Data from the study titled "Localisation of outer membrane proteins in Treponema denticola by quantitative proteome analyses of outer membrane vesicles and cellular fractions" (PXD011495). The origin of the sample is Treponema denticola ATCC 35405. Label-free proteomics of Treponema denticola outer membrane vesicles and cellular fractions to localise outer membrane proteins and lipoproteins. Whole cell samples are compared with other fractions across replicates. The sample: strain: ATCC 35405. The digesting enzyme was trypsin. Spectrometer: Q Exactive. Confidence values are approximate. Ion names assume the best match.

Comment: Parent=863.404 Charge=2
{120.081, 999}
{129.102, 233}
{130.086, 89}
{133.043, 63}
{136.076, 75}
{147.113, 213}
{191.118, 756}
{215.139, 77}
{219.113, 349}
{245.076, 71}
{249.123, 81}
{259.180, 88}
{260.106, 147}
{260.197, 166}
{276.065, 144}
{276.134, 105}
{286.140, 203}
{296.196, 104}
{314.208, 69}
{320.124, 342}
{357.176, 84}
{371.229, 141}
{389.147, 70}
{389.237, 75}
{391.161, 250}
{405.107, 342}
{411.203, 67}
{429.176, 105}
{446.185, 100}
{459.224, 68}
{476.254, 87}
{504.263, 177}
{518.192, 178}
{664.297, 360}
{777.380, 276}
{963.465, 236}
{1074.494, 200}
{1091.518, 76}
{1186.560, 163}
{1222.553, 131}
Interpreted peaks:
147.113,y1
260.197,y2
389.237,y3
504.263,y4
664.297,y5
777.380,y6
963.465,y7
1091.518,y8
219.113,b2
276.134,b3
391.161,b4
129.102,y1-H2O
130.086,y1-NH3
371.229,y3-H2O
1074.494,y8-NH3
191.118,a2
245.076,internal-DE
260.106,internal-MQ
276.065,internal-C[+57.0215]D
286.140,internal-GDL
320.124,internal-FGD
389.147,internal-LC[+57.0215]D
405.107,internal-C[+57.0215]DE
446.185,internal-MQW
518.192,internal-LC[+57.0215]DE
120.081,F immonium
133.043,C(cam) immonium
Top candidate: AFGDLMQWLC[+57.0215]DELK
How sure: confident
Explained intensity: 84%
Bond coverage: 11 of 13
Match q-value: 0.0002
Taxon: Treponema denticola
Measured neutral mass: 1724.793 Da